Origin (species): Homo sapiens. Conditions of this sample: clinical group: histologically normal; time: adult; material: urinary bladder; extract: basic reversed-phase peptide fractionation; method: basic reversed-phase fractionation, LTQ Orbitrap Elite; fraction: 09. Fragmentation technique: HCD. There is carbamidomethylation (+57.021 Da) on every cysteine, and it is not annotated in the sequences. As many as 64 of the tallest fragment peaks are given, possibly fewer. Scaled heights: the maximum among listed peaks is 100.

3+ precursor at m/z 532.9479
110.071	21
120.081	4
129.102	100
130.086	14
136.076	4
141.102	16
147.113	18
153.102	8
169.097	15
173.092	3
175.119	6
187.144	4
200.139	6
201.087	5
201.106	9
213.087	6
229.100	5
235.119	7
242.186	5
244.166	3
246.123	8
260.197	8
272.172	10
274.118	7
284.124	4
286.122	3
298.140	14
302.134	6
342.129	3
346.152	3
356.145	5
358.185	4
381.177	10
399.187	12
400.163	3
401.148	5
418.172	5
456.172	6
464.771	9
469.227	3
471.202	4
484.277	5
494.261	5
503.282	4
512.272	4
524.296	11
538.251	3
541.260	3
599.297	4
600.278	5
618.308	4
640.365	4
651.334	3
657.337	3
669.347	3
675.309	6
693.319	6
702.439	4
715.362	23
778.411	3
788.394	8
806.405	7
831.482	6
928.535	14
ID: [+42.0106]-LKPMGNAKPDENLK (highly likely, 90%)
PTMs: acetylation on the N-terminus
Error: -7.7 ppm
Matched intensity: 34%
Organism: Homo sapiens
Precursor neutral mass: 1595.822 Da
Stretches of unproven order: L1-K8, E11-N12
Annotation: 129.102 y1-H2O, 130.086 y1-NH3, 147.113 y1, 242.186 y2-H2O, 260.197 y2, 358.185 y6^2, 503.282 y4, 618.308 y5, 715.362 y6